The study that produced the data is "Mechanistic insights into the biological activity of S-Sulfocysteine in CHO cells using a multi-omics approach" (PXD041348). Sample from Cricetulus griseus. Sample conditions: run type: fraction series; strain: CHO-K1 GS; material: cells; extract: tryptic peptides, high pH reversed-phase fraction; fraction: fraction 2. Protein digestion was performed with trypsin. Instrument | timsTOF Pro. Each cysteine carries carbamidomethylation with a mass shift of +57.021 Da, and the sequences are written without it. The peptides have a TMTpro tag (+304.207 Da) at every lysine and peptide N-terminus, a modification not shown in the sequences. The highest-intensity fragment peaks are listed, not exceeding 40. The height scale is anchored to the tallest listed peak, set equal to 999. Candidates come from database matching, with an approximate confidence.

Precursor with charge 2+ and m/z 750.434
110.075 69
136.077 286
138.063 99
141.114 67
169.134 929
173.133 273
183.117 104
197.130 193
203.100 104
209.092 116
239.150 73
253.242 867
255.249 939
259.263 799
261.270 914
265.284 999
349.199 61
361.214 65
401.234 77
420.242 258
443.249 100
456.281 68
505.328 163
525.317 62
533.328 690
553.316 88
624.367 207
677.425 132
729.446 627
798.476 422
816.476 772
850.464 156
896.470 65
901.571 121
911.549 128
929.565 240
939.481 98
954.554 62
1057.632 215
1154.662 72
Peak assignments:
m/z 443.249: y4
m/z 420.242: b1
m/z 533.328: b2
m/z 729.446: b4
m/z 816.476: b5
m/z 929.565: b6
m/z 1057.632: b7
m/z 1154.662: b8
m/z 798.476: b5-H2O
m/z 911.549: b6-H2O
m/z 505.328: a2
m/z 901.571: a6
Rank 1: DIPVSLQPVLD - 99%
Mods: only the fixed ones | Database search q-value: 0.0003 | Species: Cricetulus griseus | Termini: one end was not made by the enzyme | Stretches of unproven order: P3-V4, V9-D11